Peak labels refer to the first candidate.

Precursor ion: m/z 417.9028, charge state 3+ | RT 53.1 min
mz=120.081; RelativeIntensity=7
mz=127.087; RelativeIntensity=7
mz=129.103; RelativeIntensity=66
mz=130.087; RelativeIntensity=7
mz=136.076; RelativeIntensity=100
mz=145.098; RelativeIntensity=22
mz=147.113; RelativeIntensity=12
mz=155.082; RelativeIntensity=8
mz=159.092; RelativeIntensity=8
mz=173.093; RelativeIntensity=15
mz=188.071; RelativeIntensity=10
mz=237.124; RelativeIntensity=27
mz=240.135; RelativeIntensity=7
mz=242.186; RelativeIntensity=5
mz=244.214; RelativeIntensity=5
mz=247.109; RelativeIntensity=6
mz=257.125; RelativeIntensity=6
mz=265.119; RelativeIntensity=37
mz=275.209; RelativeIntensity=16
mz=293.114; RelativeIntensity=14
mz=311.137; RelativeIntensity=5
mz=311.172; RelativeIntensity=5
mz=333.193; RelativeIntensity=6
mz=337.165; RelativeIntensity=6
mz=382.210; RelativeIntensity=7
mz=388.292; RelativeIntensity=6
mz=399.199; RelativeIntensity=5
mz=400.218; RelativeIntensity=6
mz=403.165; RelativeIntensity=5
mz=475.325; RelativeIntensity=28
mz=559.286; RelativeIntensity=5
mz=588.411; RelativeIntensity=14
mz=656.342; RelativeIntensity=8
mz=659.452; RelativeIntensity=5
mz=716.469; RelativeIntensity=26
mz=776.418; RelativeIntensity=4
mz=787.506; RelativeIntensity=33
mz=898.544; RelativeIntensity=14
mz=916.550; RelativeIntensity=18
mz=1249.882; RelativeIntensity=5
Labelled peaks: 147.113 [y1], 275.209 [y2], 388.292 [y3], 475.325 [y4], 588.411 [y5], 659.452 [y6], 716.469 [y7], 787.506 [y8], 916.550 [y9], 173.093 [b2], 129.103 [y1-H2O], 130.087 [y1-NH3], 898.544 [y9-H2O], 155.082 [b2-H2O], 145.098 [a2], 237.124 [int(TY-CO)], 242.186 [int(LK)], 247.109 [int(TY-H2O)], 265.119 [int(TY)], 293.114 [int(YE)], 136.076 [immonium Y]
Suggested sequence: ATYEAGALSLKK
Estimated confidence: firm, 99%
Could also be: -
Modified residues: none | Calculated monoisotopic mass: 1250.6871 Da | Bond coverage: 10 of 11 | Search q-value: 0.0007 | Protein match: Alsin (ALS2, Q96Q42) | Taxon: Homo sapiens

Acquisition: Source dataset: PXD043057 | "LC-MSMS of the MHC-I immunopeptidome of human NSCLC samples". Sample: Homo sapiens. Sample conditions: material: lung tumor tissue; clinical group: non-small cell lung carcinoma; extract: MHC class I immunoprecipitation (W6/32), eluted peptides. Note that the peptides were measured with no protease digestion. Analysis was carried out on orbitrap.